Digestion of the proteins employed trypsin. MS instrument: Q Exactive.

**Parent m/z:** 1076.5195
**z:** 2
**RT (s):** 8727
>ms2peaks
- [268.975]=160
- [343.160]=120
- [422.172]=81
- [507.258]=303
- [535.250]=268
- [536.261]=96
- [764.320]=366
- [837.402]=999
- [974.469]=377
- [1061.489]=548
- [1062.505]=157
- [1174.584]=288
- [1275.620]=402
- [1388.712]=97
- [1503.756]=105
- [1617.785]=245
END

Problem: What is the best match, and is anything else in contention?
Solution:
  [Gln->pyro-Glu]-QFYINDLTISHPYATTER, confident, 99%

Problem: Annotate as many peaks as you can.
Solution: y7 at 837.402, y9 at 1061.489, y11 at 1275.620, y8 at 974.469, b6 at 764.320, a4 at 507.258, y10 at 1174.584, b4 at 535.250, y14 at 1617.785, internal IND at 343.160, y13 at 1503.756, y12 at 1388.712, b3 at 422.172

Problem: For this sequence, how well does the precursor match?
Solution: Calculated m/z 1076.5209 implies an error of -1.3 ppm.

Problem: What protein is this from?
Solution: Diacylglycerol pyrophosphate phosphatase 1 (DPP1, Q05521), residues 44 to 61.

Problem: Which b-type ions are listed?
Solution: b3, b4 and b6.